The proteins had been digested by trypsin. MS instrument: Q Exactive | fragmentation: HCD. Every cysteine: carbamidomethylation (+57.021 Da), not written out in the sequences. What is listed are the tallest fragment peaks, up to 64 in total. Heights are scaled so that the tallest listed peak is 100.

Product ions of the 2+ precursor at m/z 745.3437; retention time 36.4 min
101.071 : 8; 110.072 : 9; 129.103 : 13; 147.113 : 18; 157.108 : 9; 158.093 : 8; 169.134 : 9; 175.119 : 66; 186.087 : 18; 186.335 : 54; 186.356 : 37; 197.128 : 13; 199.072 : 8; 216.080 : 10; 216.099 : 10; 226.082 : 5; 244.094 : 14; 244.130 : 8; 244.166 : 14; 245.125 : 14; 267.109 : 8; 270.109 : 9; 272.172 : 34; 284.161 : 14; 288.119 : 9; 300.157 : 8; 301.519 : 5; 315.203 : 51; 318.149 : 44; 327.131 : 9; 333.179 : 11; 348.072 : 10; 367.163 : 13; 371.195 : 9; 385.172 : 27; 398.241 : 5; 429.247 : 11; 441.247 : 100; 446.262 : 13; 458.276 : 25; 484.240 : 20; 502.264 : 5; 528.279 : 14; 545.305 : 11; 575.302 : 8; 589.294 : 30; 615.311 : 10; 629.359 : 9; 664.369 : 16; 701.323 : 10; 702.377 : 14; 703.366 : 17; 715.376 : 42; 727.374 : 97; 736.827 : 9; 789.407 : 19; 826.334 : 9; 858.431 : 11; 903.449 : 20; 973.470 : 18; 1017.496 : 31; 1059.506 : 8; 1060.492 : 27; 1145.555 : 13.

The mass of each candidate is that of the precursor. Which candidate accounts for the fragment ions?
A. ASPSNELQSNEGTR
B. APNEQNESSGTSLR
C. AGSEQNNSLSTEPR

C, namely AGSEQNNSLSTEPR. The b and y ion matches total 1 for A, 1 for B and 10 for C.

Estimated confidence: 90%
Ions assigned: 101.071 a2+ | 157.108 y1-H2O+ | 158.093 y1-NH3+ | 175.119 y1+ | 216.099 b3+ | 272.172 y2+ | 327.131 b4-H2O+ | 502.264 y4+ | 589.294 y5+ | 701.323 y13-NH3++ | 702.377 y6+ | 736.827 precursor-NH3++ | 789.407 y7+ | 903.449 y8+ | 1017.496 y9+ | 1145.555 y10+